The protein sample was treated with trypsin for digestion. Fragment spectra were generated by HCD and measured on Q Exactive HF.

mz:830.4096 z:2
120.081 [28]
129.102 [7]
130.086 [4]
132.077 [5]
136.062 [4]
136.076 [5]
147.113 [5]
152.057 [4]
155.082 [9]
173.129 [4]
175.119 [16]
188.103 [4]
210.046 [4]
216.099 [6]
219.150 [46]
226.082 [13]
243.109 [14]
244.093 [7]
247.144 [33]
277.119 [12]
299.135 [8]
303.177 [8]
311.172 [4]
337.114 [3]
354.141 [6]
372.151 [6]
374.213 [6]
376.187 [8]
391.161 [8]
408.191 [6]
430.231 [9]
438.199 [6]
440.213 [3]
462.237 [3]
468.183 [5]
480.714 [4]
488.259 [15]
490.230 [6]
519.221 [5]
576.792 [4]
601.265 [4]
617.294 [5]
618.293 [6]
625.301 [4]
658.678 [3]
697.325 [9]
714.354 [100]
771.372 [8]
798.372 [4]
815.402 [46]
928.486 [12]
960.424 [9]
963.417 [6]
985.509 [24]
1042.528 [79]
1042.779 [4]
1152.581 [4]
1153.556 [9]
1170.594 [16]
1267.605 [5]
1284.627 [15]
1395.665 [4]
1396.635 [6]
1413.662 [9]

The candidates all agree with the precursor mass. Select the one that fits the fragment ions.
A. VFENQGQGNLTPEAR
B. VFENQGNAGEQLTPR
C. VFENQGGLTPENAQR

C
Count of matched b and y ions: 10 for A, 10 for B and 17 for C.

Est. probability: 99%
Assigned peaks:
120.081 → imm F
175.119 → y1+
216.099 → EN-CO internal
219.150 → a2+
226.082 → EN-H2O internal
243.109 → NQ internal
244.093 → EN internal
247.144 → b2+
277.119 → FE internal
303.177 → y2+
354.141 → ENQ-H2O internal
372.151 → ENQ internal
374.213 → y3+
376.187 → b3+
391.161 → FEN internal
462.237 → a4+
488.259 → y4+
490.230 → b4+
519.221 → FENQ internal
576.792 → y11-H2O++
601.265 → b5-NH3+
617.294 → y5+
618.293 → b5+
697.325 → y6-NH3+
714.354 → y6+
798.372 → y7-NH3+
815.402 → y7+
928.486 → y8+
985.509 → y9+
1042.528 → y10+
1152.581 → y11-H2O+
1153.556 → y11-NH3+
1170.594 → y11+
1267.605 → y12-NH3+
1284.627 → y12+
1395.665 → y13-H2O+
1396.635 → y13-NH3+
1413.662 → y13+